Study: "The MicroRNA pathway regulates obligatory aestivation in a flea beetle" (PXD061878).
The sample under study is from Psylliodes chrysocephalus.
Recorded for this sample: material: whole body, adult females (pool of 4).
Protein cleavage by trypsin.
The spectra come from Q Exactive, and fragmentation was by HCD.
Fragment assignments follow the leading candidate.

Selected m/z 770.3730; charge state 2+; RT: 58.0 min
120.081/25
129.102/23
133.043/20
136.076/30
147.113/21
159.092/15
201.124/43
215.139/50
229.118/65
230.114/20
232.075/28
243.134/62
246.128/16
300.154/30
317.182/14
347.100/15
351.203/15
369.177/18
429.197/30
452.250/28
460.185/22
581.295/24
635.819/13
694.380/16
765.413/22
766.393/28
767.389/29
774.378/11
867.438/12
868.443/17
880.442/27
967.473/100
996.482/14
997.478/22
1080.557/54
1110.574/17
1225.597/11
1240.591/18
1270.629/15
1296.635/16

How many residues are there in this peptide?
Length: 14 residues.

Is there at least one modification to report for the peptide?
Yes, the peptide is modified: carbamidomethylation on C4.

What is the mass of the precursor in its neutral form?
M = (m/z − 1.00728) × 2 = 1538.731 Da.

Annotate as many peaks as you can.
y1 +K 147.113, y3 +GF 351.203, y4 +T 452.250, y5 +E 581.295, y6 +I 694.380, y7 +A 765.413, y8 +D 880.442, y9 +S 967.473, y10 +L 1080.557, y11 +C(+57.02) 1240.591, b2 +LD 229.118, b3 +A 300.154, b4 +C(+57.02) 460.185, y1-H2O 129.102, a2 201.124, int IE-CO 215.139, int AC(+57.02) 232.075, int IE 243.134, int DAC(+57.02) 347.100, int DAIE 429.197, imm. F 120.081, imm. C(cam) 133.043

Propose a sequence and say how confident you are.
LDAC(+57.02)LSDAIETGFK
Confidence in the match: almost certain, 99%
Other possibilities: nothing close

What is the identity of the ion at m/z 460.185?
The ion b4 gives the peak at m/z 460.185; it corresponds to the first 4 residues (LDAC), charge 1+.

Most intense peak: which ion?
m/z 967.473 = y9; the last 9 residues (SDAIETGFK), charge 1+.

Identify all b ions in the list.
b2, b3 and b4.

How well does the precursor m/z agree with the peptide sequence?
With a calculated m/z of 770.3716, the error comes to +1.8 ppm.